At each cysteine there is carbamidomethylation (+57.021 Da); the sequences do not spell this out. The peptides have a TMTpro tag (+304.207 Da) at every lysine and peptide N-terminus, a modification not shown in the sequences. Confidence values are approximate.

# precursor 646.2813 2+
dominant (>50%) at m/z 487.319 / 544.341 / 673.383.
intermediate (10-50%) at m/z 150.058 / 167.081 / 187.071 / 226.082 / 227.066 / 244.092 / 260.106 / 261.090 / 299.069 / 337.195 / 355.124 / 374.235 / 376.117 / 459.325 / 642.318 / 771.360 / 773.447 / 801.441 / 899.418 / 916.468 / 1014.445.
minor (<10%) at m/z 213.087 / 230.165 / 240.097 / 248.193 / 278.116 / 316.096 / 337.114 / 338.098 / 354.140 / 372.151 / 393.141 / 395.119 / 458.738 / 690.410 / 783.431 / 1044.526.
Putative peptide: S(ph)LGEQDQM
Confidence in the match: 0.99
Also possible: none found
Monoisotopic mass: 1290.5488 Da
Precursor mass error: -0.6 ppm
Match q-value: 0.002
Protein match: Nestin (NES, P48681)
Protein positions: 768-775
Measured neutral mass: 1290.548 Da
Termini: one end was not made by the enzyme
Marked peaks:
y1	150.058
y2	278.116
y3	393.141
b3	642.318
b4	771.360
b5	899.418
b6	1014.445
y2-H2O	260.106
y2-NH3	261.090
y3-NH3	376.117
b2-H3PO4	487.319
b3-H3PO4	544.341
b4-H3PO4	673.383
b5-H3PO4	801.441
b6-H3PO4	916.468
b7-H3PO4	1044.526
int(GE)	187.071
int(QD)	244.092
int(QDQ)	372.151

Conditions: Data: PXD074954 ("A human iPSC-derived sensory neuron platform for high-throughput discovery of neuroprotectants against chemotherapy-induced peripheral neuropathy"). Species: Homo sapiens. The sample: run type: fraction series; extract: Fe-NTA phosphopeptide enrichment; fraction: 17. The proteins underwent trypsin digestion. Acquisition details: instrument Orbitrap Ascend, fragmentation HCD.